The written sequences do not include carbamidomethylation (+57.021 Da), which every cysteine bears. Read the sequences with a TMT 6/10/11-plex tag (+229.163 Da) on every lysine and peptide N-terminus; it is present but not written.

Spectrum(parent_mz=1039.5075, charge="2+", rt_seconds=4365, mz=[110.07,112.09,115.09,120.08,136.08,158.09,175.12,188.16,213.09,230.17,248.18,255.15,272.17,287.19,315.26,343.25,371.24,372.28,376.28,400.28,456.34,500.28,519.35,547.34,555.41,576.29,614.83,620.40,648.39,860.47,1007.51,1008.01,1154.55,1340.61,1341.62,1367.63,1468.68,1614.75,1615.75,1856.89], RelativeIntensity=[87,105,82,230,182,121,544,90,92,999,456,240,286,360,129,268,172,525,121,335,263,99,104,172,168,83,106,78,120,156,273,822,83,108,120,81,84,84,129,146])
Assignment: GIFTM[Oxidation]EFSQYEEVPR
ID confidence: 99%
Competing matches: none
Molecular formula: C91[13C]4H141N20[15N]O29S | Theoretical neutral mass: 2077.0029 Da | Mass error: -1.2 ppm | Taxon: Synechococcus elongatus
Fragment matches: imm R-NH3 (112.09), imm F (120.08), imm Y (136.08), y1-NH3 (158.09), y1 (175.12), intact tag (230.17), y2-NH3 (255.15), y2 (272.17), b1 (287.19), y3 (371.24), a2 (372.28), b2 (400.28), y4 (500.28), a3 (519.35), b3 (547.34), a4 (620.40), b4 (648.39), b6-CH4SO (860.47), precursor-CH4SO²⁺ (1007.51), y9 (1154.55), y13-CH4SO (1614.75), y13-CH4SO+i (1615.75)

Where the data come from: organism=Synechococcus elongatus PCC 7942 = FACHB-805. Sample details: strain: PCC 7942. Proteolysis: trypsin. Instrument used: Q Exactive HF.